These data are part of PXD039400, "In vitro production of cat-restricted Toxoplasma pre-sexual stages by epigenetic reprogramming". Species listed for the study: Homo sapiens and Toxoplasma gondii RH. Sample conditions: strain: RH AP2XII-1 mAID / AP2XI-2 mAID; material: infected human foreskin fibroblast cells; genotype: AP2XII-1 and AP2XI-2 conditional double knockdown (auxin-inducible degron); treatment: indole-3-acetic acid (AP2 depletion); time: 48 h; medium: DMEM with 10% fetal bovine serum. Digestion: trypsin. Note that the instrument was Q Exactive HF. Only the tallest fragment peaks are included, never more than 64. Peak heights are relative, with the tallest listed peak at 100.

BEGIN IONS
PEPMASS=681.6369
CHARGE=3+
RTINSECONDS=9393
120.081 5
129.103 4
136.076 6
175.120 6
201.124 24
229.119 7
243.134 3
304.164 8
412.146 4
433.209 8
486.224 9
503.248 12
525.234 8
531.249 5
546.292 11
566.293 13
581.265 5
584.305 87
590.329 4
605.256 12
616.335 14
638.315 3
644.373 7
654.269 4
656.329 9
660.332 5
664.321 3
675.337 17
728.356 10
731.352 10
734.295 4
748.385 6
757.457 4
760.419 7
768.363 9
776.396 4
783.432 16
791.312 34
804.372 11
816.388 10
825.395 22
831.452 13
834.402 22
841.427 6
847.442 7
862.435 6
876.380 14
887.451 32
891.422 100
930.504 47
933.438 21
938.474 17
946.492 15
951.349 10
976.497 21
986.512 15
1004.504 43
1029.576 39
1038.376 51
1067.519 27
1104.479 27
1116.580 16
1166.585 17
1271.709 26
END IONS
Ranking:
- AAYSELLSAVSC(+57.02)GEGDEER (confidence 90%)
Modified residues: carbamidomethylation on C12; Formula: C83H131N23O35S; Share of listed intensity explained: 14%; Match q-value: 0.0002; From protein: PhoD-like phosphatase (BN1205_056090, B9QIR8); Position in protein: 691-709; Organism: Toxoplasma gondii; Measured neutral mass: 2041.889 Da; Order not shown by the fragments: A1-L7, S8-V10, G15-D16
Labelled peaks: 136.076 = immonium Y; 175.120 = y_1; 304.164 = y_2; 433.209 = y_3; 605.256 = y_5; 734.295 = y_6; 748.385 = b_7; 791.312 = y_7; 951.349 = y_8; 1038.376 = y_9
Likely also present: DLEGENIEIVFAKPPDQK/3 at m/z 681.36, with 229.119 = b_2; 584.305 = y_5; 930.504 = y_8; 1029.576 = y_9; 1271.709 = y_11